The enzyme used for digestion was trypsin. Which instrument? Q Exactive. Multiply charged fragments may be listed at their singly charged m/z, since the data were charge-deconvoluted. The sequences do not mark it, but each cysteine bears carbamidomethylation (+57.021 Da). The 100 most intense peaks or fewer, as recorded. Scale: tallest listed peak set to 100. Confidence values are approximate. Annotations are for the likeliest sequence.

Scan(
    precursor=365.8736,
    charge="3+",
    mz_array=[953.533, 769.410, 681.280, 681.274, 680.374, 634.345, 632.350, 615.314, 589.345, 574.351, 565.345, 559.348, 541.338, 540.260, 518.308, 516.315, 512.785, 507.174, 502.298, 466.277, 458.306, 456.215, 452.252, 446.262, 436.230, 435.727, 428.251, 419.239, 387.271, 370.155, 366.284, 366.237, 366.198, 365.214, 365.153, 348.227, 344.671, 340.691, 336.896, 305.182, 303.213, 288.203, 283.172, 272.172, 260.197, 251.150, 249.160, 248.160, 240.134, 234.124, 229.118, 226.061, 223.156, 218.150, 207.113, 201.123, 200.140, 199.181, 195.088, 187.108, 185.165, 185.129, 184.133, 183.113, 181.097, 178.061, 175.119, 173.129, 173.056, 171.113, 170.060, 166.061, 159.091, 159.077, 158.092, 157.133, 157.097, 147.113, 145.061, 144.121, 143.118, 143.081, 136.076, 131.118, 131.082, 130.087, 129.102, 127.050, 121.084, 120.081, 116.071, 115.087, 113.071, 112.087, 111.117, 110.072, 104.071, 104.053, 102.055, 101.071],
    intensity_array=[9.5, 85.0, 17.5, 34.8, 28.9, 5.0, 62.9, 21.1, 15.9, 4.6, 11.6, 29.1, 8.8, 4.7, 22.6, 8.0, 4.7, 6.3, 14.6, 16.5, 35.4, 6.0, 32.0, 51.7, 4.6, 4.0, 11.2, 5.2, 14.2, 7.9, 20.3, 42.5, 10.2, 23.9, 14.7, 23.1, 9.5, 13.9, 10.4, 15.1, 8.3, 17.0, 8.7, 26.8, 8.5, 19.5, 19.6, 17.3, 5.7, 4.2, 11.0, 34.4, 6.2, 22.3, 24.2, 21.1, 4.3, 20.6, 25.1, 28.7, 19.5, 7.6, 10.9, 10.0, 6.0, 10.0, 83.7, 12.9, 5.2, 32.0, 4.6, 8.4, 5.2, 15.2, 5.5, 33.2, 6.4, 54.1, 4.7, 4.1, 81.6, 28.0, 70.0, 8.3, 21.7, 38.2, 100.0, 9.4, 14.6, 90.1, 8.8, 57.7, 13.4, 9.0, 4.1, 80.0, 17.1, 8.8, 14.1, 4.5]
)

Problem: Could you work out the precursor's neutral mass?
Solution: Multiplying (m/z − 1.00728) by 3 gives a neutral mass of 1094.599 Da.

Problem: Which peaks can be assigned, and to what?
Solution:
immonium H: 110.07
immonium R-NH3: 112.09
a2: 115.09
immonium F: 120.08
immonium F 13C: 121.08
b2: 143.08
y1-NH3: 158.09
y1: 175.12
y2: 272.17
y3: 419.24
int(ALHN): 436.23
y9²⁺: 512.79
y4: 518.31
y5: 632.35
y6: 769.41
y8: 953.53

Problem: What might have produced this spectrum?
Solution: AAALHNVFPR
Reliability: secure, 99%
Close rivals: none found

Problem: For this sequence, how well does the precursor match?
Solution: The computed m/z is 365.8734; the error is therefore +0.4 ppm.

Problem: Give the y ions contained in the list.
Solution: y1, y2, y3, y4, y5, y6, y8 and y9.

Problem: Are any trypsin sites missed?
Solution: No site was missed.